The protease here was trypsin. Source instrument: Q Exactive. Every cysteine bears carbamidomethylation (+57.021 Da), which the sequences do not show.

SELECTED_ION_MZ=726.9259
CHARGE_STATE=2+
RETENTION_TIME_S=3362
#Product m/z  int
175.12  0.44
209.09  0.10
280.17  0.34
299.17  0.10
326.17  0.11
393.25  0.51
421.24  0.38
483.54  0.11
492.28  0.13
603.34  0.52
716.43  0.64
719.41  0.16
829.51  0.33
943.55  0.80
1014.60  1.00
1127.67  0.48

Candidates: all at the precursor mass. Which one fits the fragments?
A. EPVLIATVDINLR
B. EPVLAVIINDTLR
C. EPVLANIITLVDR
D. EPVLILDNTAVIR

C, that is, EPVLANIITLVDR. Match counts for b and y ions: 4 for A, 5 for B, 8 for C and 4 for D.

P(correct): 0.99
Labelled peaks: y9 at 1014.60, y8 at 943.55, y6 at 716.43, y5 at 603.34, y10 at 1127.67, y1 at 175.12, b4-H2O at 421.24, y7 at 829.51, b7-H2O at 719.41, b5-H2O at 492.28, b3 at 326.17, internal LAN at 299.17, b2-H2O at 209.09